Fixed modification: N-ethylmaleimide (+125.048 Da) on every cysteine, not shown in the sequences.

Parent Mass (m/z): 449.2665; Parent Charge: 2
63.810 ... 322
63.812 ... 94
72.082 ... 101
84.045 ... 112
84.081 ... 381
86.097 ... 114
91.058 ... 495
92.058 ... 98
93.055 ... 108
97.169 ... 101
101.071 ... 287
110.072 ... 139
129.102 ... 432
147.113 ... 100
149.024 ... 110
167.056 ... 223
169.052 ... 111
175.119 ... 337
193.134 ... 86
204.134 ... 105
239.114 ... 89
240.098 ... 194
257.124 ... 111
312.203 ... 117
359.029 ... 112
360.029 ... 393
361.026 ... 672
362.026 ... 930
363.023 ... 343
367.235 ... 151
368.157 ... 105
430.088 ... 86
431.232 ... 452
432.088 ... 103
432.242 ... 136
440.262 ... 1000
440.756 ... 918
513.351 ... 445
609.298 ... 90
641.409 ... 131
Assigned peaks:
mz,ion
84.045,imm Q-NH3
84.081,imm K-NH3
86.097,imm L/I
101.071,a1
175.119,y1
239.114,b2-H2O
240.098,b2-NH3
257.124,b2
368.157,b3-NH3
440.262,precursor-H2O++
440.756,precursor-NH3++
513.351,y4
641.409,y5
Interpretation: QQQPLKR [fairly high]
Modified residues: none
Formula: C38H68N14O11
Theoretical neutral mass: 896.5192 Da
Error: -0.8 ppm
Bonds covered: 3 of 6
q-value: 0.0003
Source protein: non-specific serine/threonine protein kinase (sti, M9PI41)
Residues: 1358-1364
Protein's organism: Drosophila melanogaster
Observed mass: 896.518 Da
Residues whose order the peaks leave open: P4-K6

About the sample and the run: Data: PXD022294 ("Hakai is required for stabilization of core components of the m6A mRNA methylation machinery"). Sample organism: Drosophila melanogaster. Recorded for this sample: strain: S2R+; material: cells; genotype: control knockdown (lacZ dsRNA). For digestion, trypsin was used. Measured on Q Exactive Plus (HCD).